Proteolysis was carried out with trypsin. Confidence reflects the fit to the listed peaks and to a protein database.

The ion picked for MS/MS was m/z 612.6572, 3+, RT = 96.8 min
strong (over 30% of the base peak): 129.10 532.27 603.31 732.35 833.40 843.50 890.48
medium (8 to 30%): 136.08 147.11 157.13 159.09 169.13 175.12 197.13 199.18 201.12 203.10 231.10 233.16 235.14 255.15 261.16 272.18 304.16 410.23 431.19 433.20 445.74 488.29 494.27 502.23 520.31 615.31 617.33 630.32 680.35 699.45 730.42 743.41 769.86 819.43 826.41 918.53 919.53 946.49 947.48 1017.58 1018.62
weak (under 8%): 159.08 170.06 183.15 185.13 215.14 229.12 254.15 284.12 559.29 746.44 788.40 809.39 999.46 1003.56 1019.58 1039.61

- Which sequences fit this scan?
  #1 FLKPGFEAITEAVEER (prob. 99%)

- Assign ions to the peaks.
  y1 = 175.12, y2 = 304.16, y3 = 433.20, y4 = 532.27, y5 = 603.31, y6 = 732.35, y7 = 833.40, y14^2 = 788.40, b2 = 261.16, b7 = 819.43, b7^2 = 410.23, b8 = 890.48, b8^2 = 445.74, b9 = 1003.56, b11^2 = 617.33, b4-NH3^2 = 235.14, a2 = 233.16, AI-CO internal = 157.13, AI internal = 185.13, IT-H2O internal = 197.13, VE-CO internal = 201.12, TE-CO internal = 203.10, IT internal = 215.14, VE internal = 229.12, TE internal = 231.10, PGFE internal = 431.19, PGFEAI internal = 615.31

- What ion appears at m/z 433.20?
  The signal at m/z 433.20 is annotated y3: the last 3 residues (EER), charge 1+.

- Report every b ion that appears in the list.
  b2, b7, b8, b9 and b11.

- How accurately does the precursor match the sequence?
  That is an error of +1.8 ppm, since the calculated m/z is 612.6561.